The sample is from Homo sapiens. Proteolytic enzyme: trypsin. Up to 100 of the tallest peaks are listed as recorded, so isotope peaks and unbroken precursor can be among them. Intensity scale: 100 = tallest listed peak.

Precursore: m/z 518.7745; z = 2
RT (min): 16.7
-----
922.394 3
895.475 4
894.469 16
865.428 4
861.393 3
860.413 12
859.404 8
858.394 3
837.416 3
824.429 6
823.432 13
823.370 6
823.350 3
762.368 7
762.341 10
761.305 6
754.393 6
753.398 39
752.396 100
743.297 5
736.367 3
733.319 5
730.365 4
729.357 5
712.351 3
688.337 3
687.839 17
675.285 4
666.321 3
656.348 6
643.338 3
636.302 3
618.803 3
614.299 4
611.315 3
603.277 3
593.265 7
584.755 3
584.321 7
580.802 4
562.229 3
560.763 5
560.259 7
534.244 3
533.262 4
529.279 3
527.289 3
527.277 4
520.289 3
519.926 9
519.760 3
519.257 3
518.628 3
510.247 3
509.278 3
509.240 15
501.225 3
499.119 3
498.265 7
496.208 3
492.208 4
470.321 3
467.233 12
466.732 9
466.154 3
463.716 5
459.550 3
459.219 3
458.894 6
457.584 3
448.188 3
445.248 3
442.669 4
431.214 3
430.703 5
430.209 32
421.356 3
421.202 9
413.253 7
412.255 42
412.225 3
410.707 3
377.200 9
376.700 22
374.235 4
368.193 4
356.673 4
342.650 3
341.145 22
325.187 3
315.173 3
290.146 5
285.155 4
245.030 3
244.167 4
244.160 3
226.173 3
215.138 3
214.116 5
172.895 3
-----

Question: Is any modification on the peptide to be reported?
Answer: No modification to report.

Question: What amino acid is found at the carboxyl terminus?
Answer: K (lysine).

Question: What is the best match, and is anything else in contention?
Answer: AAAAPQDPAPK (confidence 0.99)

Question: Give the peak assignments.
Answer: 244.167 y2, 412.255 y4, 527.277 y5, 752.396 y7, 376.700 y7++, 823.432 y8, 412.225 y8++, 894.469 y9, 214.116 b3, 285.155 b4, 509.278 y5-H2O, 368.193 y7-NH3++, 341.145 internal-PQD, 377.200 y7++ isotope, 753.398 y7 isotope, 824.429 y8 isotope, 895.475 y9 isotope